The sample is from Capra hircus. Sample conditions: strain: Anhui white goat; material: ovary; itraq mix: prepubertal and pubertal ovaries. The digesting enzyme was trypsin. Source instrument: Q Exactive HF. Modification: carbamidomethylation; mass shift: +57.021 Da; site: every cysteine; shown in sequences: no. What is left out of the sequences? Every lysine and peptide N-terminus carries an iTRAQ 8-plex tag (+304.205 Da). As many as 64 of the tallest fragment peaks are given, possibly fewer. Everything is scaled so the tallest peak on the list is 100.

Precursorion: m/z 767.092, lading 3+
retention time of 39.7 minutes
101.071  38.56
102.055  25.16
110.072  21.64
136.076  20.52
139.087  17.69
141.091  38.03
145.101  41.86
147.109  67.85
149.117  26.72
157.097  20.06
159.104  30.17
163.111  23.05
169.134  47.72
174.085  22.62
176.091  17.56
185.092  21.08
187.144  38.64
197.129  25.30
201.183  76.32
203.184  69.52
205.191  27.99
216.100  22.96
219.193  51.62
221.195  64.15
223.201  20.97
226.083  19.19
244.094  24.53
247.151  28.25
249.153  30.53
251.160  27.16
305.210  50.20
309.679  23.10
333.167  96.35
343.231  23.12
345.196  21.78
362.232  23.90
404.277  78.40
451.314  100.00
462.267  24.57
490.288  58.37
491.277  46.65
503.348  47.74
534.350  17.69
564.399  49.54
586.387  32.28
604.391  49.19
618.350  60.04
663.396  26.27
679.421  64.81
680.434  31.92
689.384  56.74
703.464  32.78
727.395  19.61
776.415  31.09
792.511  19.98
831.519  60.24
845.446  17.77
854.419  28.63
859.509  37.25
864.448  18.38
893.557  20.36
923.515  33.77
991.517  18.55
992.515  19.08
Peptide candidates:
- VVTVQVDETTPVEM[+15.9949]K 99%
Modifications: oxidation on M14
Molecular formula: C86[13C]14H171N23[15N]2O33S
Matched intensity: 27%
Order taken from the database: V6-T10, P11-V12, E13-M14
Assignments: 101.07 (Imm-Q); 102.06 (Imm-E); 305.21 (whole tag); 404.28 (b1); 451.31 (y1); 462.27 (y5²⁺); 503.35 (b2); 534.35 (y2-CH4SO); 586.39 (b3-H2O); 604.39 (b3); 663.40 (y3-CH4SO); 703.46 (b4); 727.40 (y3); 831.52 (b5); 923.52 (y5)